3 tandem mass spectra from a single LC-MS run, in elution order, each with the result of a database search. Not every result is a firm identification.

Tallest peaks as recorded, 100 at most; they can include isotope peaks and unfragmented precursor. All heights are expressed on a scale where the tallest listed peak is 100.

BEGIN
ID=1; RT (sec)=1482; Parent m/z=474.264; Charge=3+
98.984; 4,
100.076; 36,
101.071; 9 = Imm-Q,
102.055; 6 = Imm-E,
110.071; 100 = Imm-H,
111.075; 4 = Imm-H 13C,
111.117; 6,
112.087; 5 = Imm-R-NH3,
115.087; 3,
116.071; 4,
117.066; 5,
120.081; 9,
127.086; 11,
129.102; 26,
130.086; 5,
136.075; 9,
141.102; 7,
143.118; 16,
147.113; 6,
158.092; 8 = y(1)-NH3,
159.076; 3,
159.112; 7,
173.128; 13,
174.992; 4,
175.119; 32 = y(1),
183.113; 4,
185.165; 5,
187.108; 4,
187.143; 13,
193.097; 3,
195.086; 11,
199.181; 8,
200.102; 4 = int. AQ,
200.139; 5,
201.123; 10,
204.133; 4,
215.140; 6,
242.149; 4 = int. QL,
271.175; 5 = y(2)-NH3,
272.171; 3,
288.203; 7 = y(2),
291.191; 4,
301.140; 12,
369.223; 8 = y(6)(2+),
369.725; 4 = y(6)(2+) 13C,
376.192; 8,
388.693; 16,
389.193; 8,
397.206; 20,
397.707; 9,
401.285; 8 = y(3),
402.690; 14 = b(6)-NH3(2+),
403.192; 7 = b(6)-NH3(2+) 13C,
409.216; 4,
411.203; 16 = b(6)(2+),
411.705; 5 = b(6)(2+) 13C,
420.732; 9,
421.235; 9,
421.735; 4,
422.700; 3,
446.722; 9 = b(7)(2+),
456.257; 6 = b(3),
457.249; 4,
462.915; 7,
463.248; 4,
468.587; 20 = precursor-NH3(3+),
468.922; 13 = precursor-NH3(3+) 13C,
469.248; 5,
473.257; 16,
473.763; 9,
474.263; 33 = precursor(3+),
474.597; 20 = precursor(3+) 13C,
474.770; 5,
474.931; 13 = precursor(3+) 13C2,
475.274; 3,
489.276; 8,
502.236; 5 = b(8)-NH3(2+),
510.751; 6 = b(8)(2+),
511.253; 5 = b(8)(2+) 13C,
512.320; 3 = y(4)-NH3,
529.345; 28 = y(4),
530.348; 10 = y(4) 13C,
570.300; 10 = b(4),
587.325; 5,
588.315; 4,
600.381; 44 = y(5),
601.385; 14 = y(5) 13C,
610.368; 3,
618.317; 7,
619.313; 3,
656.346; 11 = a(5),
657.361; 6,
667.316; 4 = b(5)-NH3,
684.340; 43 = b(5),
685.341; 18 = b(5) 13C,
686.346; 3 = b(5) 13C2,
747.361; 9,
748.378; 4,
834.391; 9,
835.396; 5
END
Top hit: [Carbamidomethyl]-RLENNHAQLLR
Chance of being right: 0.65
Alternatives: RLE[Carbamidomethyl]NNHAQLLR [0.05]; another sequence or form [0.30]
Localization is not certain.

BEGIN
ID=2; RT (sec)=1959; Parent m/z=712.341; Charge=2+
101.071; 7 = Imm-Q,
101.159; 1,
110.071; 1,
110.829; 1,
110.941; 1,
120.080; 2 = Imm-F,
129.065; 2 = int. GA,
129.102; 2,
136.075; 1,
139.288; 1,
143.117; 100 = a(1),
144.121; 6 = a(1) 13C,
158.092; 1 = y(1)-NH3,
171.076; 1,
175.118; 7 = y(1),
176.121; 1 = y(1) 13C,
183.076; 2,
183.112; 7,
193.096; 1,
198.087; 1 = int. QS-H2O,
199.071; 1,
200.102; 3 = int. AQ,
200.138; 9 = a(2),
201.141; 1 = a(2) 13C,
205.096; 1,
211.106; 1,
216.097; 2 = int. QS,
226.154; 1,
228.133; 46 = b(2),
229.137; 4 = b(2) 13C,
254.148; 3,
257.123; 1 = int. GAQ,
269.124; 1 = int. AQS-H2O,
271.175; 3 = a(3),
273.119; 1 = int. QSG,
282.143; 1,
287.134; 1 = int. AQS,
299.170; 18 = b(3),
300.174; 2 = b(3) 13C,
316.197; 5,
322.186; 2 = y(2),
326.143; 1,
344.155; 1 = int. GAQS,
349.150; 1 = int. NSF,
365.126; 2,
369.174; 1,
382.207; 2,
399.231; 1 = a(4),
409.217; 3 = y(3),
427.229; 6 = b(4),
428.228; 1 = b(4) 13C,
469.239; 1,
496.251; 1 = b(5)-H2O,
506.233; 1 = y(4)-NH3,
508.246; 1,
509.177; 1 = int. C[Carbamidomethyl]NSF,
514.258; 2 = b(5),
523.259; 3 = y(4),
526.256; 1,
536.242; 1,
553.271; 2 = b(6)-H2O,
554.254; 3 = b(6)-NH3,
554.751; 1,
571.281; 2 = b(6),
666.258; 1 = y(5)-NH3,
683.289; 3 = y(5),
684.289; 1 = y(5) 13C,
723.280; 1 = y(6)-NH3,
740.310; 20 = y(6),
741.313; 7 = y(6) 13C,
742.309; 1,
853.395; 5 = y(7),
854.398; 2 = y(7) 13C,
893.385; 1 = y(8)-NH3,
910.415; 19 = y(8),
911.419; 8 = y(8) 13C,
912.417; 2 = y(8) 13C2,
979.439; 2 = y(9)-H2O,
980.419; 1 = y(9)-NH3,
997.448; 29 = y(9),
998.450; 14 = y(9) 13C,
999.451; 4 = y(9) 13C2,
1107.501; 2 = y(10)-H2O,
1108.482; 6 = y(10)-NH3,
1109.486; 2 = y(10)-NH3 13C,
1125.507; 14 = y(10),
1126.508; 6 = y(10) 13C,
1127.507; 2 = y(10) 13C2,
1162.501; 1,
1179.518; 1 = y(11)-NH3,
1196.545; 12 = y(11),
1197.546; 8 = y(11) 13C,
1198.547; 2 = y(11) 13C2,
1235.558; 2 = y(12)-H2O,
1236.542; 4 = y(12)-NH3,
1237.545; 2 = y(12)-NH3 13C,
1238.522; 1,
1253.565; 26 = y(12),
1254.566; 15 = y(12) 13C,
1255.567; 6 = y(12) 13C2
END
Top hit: [Carbamidomethyl]-IGAQSGLGC[Carbamidomethyl]NSFR
Chance of being right: 0.80
Alternatives: another sequence or form [0.20]

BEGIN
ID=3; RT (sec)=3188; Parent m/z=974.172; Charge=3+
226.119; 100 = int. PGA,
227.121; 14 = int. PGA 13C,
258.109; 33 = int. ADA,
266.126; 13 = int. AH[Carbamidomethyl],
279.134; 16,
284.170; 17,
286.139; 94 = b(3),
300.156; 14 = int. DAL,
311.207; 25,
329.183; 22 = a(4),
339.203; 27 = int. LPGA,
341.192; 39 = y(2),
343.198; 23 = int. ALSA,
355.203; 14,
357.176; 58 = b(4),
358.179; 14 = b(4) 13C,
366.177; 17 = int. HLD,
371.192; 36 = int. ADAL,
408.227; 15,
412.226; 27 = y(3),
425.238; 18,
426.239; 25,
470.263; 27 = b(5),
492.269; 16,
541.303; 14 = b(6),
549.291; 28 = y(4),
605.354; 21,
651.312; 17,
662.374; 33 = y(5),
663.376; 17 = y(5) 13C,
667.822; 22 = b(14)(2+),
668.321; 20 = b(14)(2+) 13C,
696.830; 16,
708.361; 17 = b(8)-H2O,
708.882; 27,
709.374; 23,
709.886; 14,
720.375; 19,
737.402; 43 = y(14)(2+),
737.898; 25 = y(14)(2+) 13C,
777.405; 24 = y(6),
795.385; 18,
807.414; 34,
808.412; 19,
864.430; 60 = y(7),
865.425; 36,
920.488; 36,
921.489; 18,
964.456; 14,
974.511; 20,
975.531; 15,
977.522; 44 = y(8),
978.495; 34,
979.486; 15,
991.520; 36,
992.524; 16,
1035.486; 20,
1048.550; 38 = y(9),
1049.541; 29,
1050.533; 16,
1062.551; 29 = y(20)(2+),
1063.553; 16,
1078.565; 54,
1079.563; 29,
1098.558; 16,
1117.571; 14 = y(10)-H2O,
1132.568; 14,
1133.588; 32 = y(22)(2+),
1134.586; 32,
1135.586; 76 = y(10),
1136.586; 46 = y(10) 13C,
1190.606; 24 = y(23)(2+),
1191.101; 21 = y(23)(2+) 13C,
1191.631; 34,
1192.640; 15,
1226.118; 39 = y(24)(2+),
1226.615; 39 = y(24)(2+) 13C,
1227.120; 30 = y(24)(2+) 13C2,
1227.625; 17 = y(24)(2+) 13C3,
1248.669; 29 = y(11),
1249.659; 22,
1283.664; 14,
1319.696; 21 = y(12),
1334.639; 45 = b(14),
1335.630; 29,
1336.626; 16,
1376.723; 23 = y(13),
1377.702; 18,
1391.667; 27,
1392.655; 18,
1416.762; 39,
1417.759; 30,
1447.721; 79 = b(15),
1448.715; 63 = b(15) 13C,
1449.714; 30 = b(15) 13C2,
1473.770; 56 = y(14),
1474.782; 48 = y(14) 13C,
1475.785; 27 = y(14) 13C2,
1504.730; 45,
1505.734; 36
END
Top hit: VADALANAAGHLDDLPGALSALSDLHAH[Carbamidomethyl]K
Chance of being right: 0.50
Alternatives: VADALANAAGHLDDLPGALSALSDLH[Carbamidomethyl]AHK [0.20]; another sequence or form [0.30]
Localization is not certain.

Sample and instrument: Experimental condition: material: lung. Digestion enzyme: trypsin. Fragmented using HCD.